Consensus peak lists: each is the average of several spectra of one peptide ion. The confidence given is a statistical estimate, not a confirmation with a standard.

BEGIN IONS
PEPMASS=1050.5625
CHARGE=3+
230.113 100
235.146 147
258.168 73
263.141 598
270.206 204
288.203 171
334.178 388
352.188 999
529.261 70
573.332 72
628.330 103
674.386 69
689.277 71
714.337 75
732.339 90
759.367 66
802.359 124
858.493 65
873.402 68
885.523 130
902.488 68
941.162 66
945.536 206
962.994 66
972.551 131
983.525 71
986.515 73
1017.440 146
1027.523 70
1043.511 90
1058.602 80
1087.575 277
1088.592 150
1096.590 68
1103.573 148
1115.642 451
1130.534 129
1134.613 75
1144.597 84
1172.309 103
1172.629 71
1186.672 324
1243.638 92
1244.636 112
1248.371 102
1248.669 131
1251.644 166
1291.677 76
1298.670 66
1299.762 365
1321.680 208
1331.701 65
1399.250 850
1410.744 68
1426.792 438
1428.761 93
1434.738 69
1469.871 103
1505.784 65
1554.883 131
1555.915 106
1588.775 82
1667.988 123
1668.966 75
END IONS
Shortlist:
- LSDVDTTPVV(+15.99)VNGVVFALAYTGNLTALDLR: 0.60
Fragment annotation:
- y2 +LR, 288.203
- y9, 972.551
- b7, 732.339
- b10 +PVV(+15.99), 1043.511
- y24-NH3 2+, 1251.644
- b7-H2O, 714.337

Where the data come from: This one is from Escherichia coli. Dissociation method: HCD.